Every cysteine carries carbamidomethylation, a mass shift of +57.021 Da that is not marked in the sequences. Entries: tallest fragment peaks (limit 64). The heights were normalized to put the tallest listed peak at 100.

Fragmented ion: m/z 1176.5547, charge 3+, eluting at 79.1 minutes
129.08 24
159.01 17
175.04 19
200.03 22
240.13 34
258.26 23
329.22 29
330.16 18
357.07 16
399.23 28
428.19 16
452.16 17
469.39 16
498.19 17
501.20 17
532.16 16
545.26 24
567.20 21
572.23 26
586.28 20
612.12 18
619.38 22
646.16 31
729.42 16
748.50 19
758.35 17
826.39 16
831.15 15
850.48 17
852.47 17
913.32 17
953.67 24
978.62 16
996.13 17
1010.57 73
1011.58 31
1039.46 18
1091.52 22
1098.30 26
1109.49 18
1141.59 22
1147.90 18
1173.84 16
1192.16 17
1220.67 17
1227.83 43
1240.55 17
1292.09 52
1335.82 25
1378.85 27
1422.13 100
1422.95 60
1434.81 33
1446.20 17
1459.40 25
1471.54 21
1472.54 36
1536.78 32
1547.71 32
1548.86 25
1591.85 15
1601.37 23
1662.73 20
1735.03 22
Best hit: GTVAQEVSSSGAATAYTLVADGGAQ(+0.98)HSPQSMASFSR (35%) / GTVAQEVSSSGAATAYTLVADGGAQHSPQ(+0.98)SMASFSR (25%)
Interpreted peaks, taking the likeliest candidate: 1422.13 y29 2+, 1010.57 y9, 1292.09 y26 2+, 1227.83 y24 2+, 240.13 b3-H2O, 1434.81 y13, 1011.58 y9 M+1, 329.22 b4, 1378.85 y28 2+, 258.26 b3, 1141.59 y22 2+, 1735.03 y17, 567.20 y5, 586.28 b6, 175.04 y1, 612.12 y18 3+, 1147.90 b25 2+, 1192.16 y23 2+, 159.01 b2, 913.32 y8

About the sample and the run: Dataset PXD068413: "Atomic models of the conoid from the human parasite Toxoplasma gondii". Sample from Toxoplasma gondii. Digestion was done with trypsin. Mass spectrometer: Orbitrap Eclipse. Fragment tolerance: 0.5 m/z.